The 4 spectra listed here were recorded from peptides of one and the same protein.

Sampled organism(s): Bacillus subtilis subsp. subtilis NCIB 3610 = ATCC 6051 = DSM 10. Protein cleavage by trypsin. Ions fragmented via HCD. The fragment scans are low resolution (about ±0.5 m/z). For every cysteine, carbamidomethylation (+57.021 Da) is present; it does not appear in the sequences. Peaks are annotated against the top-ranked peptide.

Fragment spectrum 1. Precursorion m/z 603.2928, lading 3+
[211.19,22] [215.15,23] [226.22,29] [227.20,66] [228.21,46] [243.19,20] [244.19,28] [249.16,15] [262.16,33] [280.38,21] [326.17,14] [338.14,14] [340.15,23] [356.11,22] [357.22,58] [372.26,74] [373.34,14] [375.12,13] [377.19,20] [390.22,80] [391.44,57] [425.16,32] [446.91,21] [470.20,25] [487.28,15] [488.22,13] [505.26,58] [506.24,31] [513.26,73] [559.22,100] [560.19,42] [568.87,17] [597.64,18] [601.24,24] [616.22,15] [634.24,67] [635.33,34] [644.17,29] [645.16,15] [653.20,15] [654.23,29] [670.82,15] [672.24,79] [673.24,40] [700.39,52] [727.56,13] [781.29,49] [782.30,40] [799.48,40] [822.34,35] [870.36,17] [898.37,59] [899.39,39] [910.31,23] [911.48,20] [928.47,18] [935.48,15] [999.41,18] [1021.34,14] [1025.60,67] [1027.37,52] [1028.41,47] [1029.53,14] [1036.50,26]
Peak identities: y3 +SRK 390.22, y4 +D 505.26, y5 +E 634.24, y6 +F 781.29, y7 +E 910.31, y9++ +PE 568.87, b5 559.22, b6 +L 672.24, b8 +PE 898.37, b9 +E 1027.37, b6-H2O 654.23, a4 375.12, y5-H2O or y10-H2O++ 616.22, b5 13C 560.19, y5 13C 635.33, b6 13C 673.24, b8 13C 899.39
Match: [Gln->pyro-Glu]-QAGYRLPEEFEDSRK
Conf.: secure

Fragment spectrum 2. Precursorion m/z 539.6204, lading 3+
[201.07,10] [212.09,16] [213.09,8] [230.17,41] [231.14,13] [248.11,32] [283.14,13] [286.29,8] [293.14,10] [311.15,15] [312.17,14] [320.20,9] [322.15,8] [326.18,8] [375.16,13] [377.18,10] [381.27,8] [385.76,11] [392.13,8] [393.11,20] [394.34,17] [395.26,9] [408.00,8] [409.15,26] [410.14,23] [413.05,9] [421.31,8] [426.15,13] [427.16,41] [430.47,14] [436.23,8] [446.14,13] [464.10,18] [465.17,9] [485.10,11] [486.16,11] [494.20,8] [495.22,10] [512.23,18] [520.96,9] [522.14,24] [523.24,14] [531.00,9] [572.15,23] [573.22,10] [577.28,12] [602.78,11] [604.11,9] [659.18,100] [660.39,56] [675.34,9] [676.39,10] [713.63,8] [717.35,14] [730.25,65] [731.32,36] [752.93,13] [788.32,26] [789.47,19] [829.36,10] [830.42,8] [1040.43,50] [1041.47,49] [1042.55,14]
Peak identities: y2 +FR 322.15, y3 +Y 485.10, y4 +S 572.15, y5 +S 659.18, y6 +A 730.25, y7 +V 829.36, y9 +PN 1040.43, y9++ 520.96, b5 577.28, b7 +PN 788.32, b7-H2O++ 385.76, y4 13C 573.22, y6 13C 731.32
Match: IATKYPNVASSYFR
Conf.: secure

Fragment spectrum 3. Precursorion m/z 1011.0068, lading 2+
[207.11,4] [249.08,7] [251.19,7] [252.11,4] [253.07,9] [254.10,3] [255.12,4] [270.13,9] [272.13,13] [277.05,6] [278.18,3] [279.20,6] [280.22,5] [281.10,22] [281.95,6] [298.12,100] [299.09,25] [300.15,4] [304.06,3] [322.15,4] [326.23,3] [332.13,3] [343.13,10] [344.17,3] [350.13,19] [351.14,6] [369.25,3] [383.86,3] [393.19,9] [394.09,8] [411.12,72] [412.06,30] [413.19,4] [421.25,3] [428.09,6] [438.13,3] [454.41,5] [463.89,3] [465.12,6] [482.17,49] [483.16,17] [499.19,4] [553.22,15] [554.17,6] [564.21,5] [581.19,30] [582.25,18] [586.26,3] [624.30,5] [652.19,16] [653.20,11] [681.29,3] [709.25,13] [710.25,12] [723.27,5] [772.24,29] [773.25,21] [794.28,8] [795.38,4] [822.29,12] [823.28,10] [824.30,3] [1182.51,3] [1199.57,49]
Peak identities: y2 +PR 272.13, y3 +A 343.13, y5 +GV 499.19, y6 +S 586.26, y7 +W 772.24, y11 1199.57, b2 +CH 298.12, b3 +L 411.12, b4 +A 482.17, b5 +V 581.19, b6 +A 652.19, b7 +G 709.25, b8 +L 822.29, y2-NH3 255.12, y11-NH3 1182.51, b3-H2O 393.19, b4-NH3 465.12, b5-NH3 564.21, a2 270.13, a5 553.22, a6 624.30, a7 681.29, a8 794.28, b4 13C 483.16
Match: CHLAVAGLPNTDWSGVAPR
Conf.: secure

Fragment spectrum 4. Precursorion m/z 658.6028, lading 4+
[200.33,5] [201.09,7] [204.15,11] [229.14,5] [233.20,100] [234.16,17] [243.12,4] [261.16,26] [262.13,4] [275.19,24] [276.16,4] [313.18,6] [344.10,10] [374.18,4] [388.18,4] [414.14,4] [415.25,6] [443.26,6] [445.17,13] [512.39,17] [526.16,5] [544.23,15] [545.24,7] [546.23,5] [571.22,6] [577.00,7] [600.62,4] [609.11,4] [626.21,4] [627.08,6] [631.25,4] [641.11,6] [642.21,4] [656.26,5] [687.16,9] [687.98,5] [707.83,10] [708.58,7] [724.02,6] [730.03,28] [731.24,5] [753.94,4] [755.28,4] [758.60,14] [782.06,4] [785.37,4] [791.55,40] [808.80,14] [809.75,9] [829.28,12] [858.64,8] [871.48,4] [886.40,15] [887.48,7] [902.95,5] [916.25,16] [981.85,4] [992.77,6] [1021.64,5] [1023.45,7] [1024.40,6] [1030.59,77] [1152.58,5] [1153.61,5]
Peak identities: y2 +GK 204.15, y3 +A 275.19, y4 +I 388.18, y6 +VG 544.23, y10 886.40, y11 +H 1023.45, y11++ 512.39, y12 +E 1152.58, y13++ +V 626.21, y14++ +Y 707.83, y15++ +T 758.60, y16++ +T 808.80, y17++ +V 858.64, y20+++ +PMD 687.16, y23+++ +LAK 791.55, b2 +FI 261.16, b3 +L 374.18, b2-H2O 243.12, a2 233.20, y5 or b4 445.17, y9 or b24+++ 829.28, b8 or y18++ 916.25, y10 13C 887.48, y11 13C 1024.40
Match: FILAKPMDVTTYVEHGVADVGIAGK
Conf.: secure

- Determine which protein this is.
  ATP phosphoribosyltransferase (hisG, O34520).

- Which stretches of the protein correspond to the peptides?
  QAGYRLPEEFEDSRK (24-38), FILAKPMDVTTYVEHGVADVGIAGK (50-74), CHLAVAGLPNTDWSGVAPR (95-113), IATKYPNVASSYFR (114-127).

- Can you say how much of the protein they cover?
  Coverage = 73/213 residues = 34%.